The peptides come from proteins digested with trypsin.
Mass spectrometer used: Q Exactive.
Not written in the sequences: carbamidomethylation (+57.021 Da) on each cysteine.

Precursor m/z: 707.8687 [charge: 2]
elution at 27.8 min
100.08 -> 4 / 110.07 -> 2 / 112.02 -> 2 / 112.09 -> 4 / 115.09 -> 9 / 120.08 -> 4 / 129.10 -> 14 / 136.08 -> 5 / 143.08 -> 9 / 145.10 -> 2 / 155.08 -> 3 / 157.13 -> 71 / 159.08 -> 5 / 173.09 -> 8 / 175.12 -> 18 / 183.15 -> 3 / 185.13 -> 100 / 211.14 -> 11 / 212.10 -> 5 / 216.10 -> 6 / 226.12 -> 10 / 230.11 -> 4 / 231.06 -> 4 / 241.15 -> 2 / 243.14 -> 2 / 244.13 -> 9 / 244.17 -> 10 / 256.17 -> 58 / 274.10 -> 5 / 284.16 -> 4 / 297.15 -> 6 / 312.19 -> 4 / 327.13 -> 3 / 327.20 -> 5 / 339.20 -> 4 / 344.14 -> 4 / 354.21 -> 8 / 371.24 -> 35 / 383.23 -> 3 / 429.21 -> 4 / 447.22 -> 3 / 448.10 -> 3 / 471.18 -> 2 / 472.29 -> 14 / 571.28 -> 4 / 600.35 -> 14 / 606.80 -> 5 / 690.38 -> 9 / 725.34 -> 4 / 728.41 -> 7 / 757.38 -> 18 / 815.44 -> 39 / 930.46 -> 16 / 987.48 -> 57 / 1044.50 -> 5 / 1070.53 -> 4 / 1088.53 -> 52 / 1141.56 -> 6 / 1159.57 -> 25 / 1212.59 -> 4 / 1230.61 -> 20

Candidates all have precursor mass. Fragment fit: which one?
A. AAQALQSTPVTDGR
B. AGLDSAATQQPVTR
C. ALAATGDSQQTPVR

ALAATGDSQQTPVR, candidate C. Ion types: b and y; matched: 2 for A, 4 for B and 15 for C.

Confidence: confident
Assignments: 175.12 y1 | 371.24 y3 | 472.29 y4 | 600.35 y5 | 728.41 y6 | 815.44 y7 | 930.46 y8 | 987.48 y9 | 1088.53 y10 | 1159.57 y11 | 1230.61 y12 | 185.13 b2 | 256.17 b3 | 327.20 b4 | 1044.50 b11 | 354.21 y3-NH3 | 1070.53 y10-H2O | 571.28 y11-H2O²⁺ | 1212.59 y12-H2O | 606.80 y12-H2O²⁺ | 157.13 a2 | 115.09 internal-AA-CO | 143.08 internal-AA | 145.10 internal-AT-CO | 155.08 internal-AT-H2O | 159.08 internal-TG | 173.09 internal-AT | 212.10 internal-QT-H2O | 216.10 internal-SQ | 226.12 internal-AAT-H2O | 230.11 internal-QT | 244.13 internal-AAT | 274.10 internal-TGD | 112.09 immonium R-NH3